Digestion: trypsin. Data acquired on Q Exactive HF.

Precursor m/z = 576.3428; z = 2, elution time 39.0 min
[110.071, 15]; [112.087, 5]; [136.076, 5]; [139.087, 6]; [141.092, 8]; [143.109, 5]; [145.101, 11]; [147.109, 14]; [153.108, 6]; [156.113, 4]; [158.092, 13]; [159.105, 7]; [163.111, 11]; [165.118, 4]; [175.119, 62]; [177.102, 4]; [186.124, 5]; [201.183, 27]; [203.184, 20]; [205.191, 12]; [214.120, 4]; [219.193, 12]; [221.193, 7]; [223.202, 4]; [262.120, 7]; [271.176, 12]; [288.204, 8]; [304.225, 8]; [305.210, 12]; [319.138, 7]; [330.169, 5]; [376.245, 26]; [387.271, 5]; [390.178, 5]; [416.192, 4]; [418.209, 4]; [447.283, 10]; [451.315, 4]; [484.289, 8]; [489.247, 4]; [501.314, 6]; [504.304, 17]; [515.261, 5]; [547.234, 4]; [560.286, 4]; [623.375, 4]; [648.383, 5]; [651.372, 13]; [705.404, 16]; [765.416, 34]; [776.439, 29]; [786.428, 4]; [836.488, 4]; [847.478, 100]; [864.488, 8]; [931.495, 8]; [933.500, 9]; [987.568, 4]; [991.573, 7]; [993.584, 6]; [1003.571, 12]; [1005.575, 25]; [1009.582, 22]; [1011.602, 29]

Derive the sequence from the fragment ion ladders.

A neutral mass of 1150.671 Da follows from the precursor at m/z 576.3428 with charge 2+.

In the y series, reading runs from the C-terminus and begins at water plus a proton (19.018):
y1 175.119: +156.101 = R
y2 288.204: +113.085 = L/I
y3 387.271: +99.067 = V
y4 501.314: +114.043 = N
y5 648.383: +147.069 = F
y6 705.404: +57.021 = G
y7 776.439: +71.035 = A
Between the last y ion and the whole peptide (MH+): 375.24 = A with the terminal +304.21

Start at 1.007 (a proton) and follow the b series from the N-terminus:
b1 376.245: +375.238 = A with the terminal +304.21
b2 447.283: +71.038 = A
b3 504.304: +57.021 = G
b4 651.372: +147.068 = F
b5 765.416: +114.044 = N
b6 864.488: +99.072 = V
End of the b ladder to MH+ - H2O: 269.18 = a gap, perhaps L/I + R

The spectrum matches [iTRAQ8plex]-AAGFNVLR, whose calculated mass is 1150.677 Da. These steps cannot tell L from I.

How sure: 0.99
Peak annotations: imm. R-NH3 = 112.087; y1-NH3 = 158.092; y1 = 175.119; internal NV-CO = 186.124; internal NV = 214.120; internal FN = 262.120; y2-NH3 = 271.176; y2 = 288.204; tag ion = 305.210; internal GFN = 319.138; b1 = 376.245; y3 = 387.271; internal AGFN = 390.178; internal GFNV = 418.209; b2 = 447.283; y4-NH3 = 484.289; y4 = 501.314; b3 = 504.304; y5 = 648.383; b4 = 651.372; y6 = 705.404; b5 = 765.416; y7 = 776.439; a6 = 836.488; b6 = 864.488